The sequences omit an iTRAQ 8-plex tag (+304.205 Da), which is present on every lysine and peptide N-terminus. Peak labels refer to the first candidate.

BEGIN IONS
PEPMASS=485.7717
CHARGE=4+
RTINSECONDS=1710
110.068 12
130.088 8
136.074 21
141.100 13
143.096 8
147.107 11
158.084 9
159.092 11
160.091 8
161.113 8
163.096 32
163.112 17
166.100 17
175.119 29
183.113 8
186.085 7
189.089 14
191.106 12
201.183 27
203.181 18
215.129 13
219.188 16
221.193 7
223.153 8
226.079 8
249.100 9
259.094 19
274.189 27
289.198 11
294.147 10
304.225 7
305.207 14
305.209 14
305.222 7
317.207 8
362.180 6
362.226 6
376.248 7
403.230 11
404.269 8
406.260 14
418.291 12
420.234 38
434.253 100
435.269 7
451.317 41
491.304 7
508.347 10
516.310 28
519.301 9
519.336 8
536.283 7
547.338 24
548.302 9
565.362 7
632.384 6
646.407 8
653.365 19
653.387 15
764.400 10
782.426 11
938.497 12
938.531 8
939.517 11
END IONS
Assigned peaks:
175.12	y(1)
274.19	y(2)
305.21	tag ion
403.23	y(3)
406.26	a(1)
434.25	b(1)
516.31	y(4)
519.34	a(2)
547.34	b(2)
646.41	b(3)
653.37	y(5)
764.40	y(6)-H2O
782.43	y(6)
938.50	y(8)
Assignment: EIVENLGVEHIEVR - very strong
Modifications: only the fixed ones | Formula: C78[13C]7H142N23[15N]O27 | Theoretical neutral mass: 1939.0681 Da | Precursor error: -5.4 ppm | Share of listed intensity explained: 34% | Cleavages seen: 10 of 13 | Protein's organism: Thermococcus eurythermalis | Precursor neutral mass: 1939.058 Da | Order taken from the database: E4-L6, G7-V8

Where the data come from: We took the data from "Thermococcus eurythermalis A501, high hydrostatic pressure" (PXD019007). Sample source (organism): Thermococcus eurythermalis. Peptides were produced with trypsin as the protease. The mass spectrometer used for acquisition was TripleTOF 5600.